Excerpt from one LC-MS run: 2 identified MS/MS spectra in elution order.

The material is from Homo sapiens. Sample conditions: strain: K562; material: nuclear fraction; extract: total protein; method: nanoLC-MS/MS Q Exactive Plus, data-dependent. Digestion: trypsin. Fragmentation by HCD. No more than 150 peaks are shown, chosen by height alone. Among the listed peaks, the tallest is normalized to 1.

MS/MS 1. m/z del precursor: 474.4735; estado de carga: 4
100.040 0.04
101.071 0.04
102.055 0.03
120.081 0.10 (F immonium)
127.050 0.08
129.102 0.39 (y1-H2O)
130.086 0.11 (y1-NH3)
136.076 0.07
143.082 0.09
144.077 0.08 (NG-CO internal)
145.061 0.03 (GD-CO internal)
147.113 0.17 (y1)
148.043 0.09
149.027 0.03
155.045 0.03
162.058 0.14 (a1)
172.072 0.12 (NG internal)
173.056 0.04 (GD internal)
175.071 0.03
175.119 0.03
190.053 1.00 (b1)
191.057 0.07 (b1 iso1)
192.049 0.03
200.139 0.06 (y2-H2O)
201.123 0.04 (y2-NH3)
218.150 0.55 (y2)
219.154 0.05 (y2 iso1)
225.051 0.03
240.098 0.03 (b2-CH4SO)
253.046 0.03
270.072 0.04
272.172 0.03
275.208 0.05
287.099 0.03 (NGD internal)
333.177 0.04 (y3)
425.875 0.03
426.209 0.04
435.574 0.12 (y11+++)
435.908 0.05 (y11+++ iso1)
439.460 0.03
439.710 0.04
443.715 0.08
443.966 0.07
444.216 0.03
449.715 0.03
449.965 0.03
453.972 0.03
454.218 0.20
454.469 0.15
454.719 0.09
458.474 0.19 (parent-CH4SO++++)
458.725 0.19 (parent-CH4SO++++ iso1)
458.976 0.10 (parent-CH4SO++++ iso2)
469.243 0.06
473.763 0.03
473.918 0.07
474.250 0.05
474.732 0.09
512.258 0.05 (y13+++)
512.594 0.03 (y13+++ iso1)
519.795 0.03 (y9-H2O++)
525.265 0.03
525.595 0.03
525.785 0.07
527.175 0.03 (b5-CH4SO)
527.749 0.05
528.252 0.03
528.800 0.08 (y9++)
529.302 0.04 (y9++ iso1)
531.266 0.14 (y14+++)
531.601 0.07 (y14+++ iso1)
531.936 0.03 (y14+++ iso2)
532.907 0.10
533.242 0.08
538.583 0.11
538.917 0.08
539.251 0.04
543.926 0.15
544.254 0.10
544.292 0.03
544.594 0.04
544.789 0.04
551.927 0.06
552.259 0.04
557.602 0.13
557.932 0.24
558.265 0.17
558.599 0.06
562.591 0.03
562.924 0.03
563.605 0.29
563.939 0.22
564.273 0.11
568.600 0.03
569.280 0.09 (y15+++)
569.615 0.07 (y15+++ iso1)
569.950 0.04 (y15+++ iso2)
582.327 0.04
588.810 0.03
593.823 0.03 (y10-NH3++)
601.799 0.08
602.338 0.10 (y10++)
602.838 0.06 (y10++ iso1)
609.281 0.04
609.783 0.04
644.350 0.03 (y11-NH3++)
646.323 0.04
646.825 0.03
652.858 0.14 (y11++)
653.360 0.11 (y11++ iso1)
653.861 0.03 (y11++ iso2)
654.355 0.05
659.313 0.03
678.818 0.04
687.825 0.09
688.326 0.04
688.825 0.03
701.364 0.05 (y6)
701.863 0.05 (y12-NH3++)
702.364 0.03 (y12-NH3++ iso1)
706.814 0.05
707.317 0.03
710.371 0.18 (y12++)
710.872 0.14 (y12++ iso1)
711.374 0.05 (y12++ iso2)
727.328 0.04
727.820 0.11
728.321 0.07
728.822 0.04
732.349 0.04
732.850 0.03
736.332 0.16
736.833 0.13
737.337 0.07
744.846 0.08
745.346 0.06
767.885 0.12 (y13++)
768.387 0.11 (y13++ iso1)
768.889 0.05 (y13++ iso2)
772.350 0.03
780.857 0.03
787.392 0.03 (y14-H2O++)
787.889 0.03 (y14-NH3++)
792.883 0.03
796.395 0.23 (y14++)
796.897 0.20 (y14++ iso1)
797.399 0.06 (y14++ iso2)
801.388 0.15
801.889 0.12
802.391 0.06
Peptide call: (+42.01)-M(+15.99)NGDDTFAKRPRDDAK - 0.99
Theoretical neutral mass: 1893.8639 Da; Source protein: Protein SSX1 (SSX1, Q16384); Precursor neutral mass: 1893.865 Da

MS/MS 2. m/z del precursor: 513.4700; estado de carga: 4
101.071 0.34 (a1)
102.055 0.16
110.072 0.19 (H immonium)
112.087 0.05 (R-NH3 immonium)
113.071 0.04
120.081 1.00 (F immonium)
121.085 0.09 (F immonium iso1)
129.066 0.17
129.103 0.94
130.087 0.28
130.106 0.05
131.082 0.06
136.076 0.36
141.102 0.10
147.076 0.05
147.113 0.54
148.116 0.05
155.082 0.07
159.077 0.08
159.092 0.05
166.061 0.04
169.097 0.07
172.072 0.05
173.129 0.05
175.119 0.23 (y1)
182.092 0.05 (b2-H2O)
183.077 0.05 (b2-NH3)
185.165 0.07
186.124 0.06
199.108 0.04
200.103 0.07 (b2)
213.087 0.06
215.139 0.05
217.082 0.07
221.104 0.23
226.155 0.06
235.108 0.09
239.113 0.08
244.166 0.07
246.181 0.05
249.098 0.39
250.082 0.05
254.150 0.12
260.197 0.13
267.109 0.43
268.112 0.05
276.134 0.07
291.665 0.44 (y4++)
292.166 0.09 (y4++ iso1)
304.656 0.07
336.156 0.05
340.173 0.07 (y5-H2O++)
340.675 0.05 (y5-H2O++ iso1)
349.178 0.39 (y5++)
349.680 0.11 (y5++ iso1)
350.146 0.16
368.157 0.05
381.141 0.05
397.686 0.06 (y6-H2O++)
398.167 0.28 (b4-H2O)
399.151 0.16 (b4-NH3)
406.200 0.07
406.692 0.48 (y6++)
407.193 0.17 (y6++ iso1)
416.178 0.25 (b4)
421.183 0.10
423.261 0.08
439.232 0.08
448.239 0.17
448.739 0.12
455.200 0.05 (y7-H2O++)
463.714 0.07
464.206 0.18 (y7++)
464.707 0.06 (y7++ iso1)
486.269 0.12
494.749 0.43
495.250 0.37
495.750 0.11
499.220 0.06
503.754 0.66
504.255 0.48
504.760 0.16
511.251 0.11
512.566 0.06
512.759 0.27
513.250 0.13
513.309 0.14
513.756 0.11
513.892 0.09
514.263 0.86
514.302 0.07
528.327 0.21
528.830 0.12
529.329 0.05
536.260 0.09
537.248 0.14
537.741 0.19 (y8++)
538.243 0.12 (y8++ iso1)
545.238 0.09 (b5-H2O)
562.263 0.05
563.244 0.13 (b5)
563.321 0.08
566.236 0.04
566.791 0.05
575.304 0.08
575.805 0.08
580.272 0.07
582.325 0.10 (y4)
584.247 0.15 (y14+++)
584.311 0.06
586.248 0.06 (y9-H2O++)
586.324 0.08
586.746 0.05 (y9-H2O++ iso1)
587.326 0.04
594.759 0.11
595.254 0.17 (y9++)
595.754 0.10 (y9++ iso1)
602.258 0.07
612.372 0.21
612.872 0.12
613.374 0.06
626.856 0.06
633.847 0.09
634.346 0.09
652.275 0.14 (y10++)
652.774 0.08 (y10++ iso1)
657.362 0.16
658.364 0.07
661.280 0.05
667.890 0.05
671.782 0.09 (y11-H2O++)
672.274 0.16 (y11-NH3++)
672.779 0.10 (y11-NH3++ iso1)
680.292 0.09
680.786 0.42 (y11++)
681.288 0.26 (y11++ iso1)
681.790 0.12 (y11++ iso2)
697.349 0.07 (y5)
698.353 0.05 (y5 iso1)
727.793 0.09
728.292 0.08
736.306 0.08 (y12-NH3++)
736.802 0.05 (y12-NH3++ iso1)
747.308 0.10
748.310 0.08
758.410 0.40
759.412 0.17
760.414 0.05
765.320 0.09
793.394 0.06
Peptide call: QATDFQGNDFDN(+0.98)DHNRR - 0.95
Theoretical neutral mass: 2049.8525 Da; Source protein: Protein SSX1 (SSX1, Q16384); Precursor neutral mass: 2049.851 Da